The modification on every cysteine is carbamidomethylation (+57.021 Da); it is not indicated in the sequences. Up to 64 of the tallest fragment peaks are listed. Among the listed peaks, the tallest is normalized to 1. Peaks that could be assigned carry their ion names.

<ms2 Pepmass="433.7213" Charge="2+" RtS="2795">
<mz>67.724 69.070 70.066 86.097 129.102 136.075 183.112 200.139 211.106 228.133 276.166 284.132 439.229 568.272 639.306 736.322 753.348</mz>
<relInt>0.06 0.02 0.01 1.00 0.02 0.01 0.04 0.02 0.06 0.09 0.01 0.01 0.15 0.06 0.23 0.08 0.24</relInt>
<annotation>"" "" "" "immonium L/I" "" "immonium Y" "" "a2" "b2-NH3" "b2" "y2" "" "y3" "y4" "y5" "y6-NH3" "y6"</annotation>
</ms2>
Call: INAEYRT (99%)
Modifications: none
Mass error: -1.5 ppm
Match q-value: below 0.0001
Organism: Pseudomonas putida

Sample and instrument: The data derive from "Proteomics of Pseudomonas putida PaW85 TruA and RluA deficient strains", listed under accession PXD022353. Sample origin: Pseudomonas putida KT2440. Proteolysis was carried out with trypsin. Analysis was carried out on LTQ Orbitrap XL.